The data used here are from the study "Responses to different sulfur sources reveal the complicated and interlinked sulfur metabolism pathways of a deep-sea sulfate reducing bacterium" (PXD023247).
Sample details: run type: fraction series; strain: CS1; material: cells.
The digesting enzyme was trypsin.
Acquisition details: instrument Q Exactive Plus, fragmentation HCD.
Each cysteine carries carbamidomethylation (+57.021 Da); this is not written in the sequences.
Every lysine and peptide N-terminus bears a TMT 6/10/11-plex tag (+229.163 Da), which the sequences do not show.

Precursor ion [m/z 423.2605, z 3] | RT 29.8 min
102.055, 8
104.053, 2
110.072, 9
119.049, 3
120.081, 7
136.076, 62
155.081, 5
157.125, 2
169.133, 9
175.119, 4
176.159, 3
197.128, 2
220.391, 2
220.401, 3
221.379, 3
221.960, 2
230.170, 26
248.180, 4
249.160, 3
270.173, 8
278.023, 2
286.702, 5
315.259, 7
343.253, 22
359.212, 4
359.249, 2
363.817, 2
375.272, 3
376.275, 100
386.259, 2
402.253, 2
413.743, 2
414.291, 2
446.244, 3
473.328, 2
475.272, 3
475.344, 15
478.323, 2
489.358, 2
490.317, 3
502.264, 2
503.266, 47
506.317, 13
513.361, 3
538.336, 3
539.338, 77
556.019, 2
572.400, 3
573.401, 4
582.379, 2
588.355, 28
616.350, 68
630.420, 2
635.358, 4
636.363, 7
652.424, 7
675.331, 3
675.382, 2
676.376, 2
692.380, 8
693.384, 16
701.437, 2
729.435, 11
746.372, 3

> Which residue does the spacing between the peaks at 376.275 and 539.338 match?
It works out to 163.063, which fits tyrosine (Y) (residue mass 163.063).

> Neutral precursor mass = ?
Applying (m/z − 1.00728) × 3 yields 1266.760 Da.

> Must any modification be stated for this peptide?
Modifications to report: none.

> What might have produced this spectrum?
{"ESGLIYK": "very high"}

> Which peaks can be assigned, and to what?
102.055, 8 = imm(E)
104.053, 2 = ?
110.072, 9 = ?
119.049, 3 = ?
120.081, 7 = ?
136.076, 62 = imm(Y)
155.081, 5 = ?
157.125, 2 = ?
169.133, 9 = ?
175.119, 4 = ?
176.159, 3 = ?
197.128, 2 = ?
220.391, 2 = ?
220.401, 3 = ?
221.379, 3 = ?
221.960, 2 = ?
230.170, 26 = cleaved tag
248.180, 4 = ?
249.160, 3 = ?
270.173, 8 = y2²⁺
278.023, 2 = ?
286.702, 5 = ?
315.259, 7 = ?
343.253, 22 = ?
359.212, 4 = b1
359.249, 2 = y1-NH3
363.817, 2 = ?
375.272, 3 = ?
376.275, 100 = y1
386.259, 2 = ?
402.253, 2 = ?
413.743, 2 = ?
414.291, 2 = ?
446.244, 3 = b2
473.328, 2 = ?
475.272, 3 = a3
475.344, 15 = ?
478.323, 2 = ?
489.358, 2 = ?
490.317, 3 = ?
502.264, 2 = ?
503.266, 47 = b3
506.317, 13 = ?
513.361, 3 = ?
538.336, 3 = ?
539.338, 77 = y2
556.019, 2 = ?
572.400, 3 = ?
573.401, 4 = ?
582.379, 2 = ?
588.355, 28 = a4
616.350, 68 = b4
630.420, 2 = ?
635.358, 4 = ?
636.363, 7 = ?
652.424, 7 = y3
675.331, 3 = ?
675.382, 2 = ?
676.376, 2 = ?
692.380, 8 = ?
693.384, 16 = ?
701.437, 2 = a5
729.435, 11 = b5
746.372, 3 = ?

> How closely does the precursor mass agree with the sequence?
Error +0.6 ppm vs. calculated m/z 423.2603.